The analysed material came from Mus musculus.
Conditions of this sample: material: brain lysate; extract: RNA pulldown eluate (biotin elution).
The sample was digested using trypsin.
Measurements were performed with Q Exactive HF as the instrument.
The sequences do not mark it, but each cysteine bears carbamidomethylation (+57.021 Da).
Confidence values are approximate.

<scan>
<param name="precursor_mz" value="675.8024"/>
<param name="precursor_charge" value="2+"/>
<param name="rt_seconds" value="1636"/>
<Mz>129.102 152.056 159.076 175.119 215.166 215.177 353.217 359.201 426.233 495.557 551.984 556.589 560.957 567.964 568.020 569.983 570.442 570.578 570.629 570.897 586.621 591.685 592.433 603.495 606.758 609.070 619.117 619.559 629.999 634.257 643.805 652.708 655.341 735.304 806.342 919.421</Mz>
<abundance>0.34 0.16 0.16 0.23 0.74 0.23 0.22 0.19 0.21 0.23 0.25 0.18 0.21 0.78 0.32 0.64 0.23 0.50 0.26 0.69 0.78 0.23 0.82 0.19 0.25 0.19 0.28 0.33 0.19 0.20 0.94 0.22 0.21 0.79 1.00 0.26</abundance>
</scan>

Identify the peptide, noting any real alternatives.
TGTGDIATCDSPR
Confidence: firm, 99%
Runners-up: none

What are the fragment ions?
- b2, 159.08
- y1, 175.12
- y3, 359.20
- y5, 634.26
- y6, 735.30
- y7, 806.34
- y8, 919.42

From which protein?
Rho guanine nucleotide exchange factor 12 (Arhgef12, Q8R4H2), residues 1317 to 1329.

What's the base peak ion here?
m/z 806.342 represents y7, namely the last 7 residues (ATCDSPR), charge 1+.

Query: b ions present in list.
b2.